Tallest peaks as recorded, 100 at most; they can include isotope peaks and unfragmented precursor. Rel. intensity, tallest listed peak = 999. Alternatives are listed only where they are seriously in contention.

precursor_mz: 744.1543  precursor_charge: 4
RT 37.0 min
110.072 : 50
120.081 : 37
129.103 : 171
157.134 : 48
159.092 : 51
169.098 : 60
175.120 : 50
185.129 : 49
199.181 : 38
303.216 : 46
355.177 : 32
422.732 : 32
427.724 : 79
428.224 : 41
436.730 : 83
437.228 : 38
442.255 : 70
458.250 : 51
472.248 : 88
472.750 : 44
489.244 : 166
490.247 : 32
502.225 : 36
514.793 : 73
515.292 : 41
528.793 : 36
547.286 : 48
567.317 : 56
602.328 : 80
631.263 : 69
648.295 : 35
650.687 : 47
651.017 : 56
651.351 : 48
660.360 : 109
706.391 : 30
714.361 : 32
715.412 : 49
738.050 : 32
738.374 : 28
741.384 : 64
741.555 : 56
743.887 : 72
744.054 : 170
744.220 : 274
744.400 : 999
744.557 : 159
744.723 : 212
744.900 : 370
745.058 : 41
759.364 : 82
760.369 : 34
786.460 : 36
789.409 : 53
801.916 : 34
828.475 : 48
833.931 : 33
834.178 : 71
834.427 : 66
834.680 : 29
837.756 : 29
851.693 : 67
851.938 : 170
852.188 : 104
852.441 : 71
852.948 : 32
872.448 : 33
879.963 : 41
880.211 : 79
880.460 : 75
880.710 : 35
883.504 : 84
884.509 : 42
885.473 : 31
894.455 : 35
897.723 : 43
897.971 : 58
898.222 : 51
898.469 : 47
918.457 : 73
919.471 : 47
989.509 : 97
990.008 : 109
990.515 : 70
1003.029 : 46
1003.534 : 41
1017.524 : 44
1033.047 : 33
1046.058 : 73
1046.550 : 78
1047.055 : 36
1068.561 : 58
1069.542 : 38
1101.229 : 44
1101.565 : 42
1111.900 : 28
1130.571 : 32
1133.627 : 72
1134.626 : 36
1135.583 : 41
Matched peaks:
m/z 110.072: immonium H
m/z 175.120: y1
m/z 442.255: y9++
m/z 489.244: y5
m/z 490.247: y5 iso1
m/z 602.328: y6
m/z 706.391: b7
m/z 715.412: y7
m/z 883.504: y9
m/z 884.509: y9 iso1
m/z 989.509: b20++
m/z 990.008: b20++ iso1
m/z 990.515: b20++ iso2
m/z 1046.058: b21++
Candidates, best first:
  HALALAEGGSTVVLVHSYGDIPALIGGEAR - probable
Monoisotopic mass: 2972.5720 Da | Precursor mass error: +5.4 ppm | Share of listed intensity explained: 13% | From protein: Universal stress protein family (DVU_0423, Q72EZ5) | Residues: 24-53 | Species: Nitratidesulfovibrio vulgaris | Precursor neutral mass: 2972.588 Da | Residues whose order the peaks leave open: H1-E7, G8-D20, P22-A23, G26-A29

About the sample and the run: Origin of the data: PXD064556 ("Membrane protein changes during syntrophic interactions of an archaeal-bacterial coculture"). The study covers Nitratidesulfovibrio vulgaris str. Hildenborough and Methanococcus maripaludis S2. The sample: material: whole cells; medium: CCMA medium, anaerobic, 37 °C; time: stationary phase. Digestion: trypsin. The instrument was Orbitrap Exploris 480, and the fragmentation method was HCD.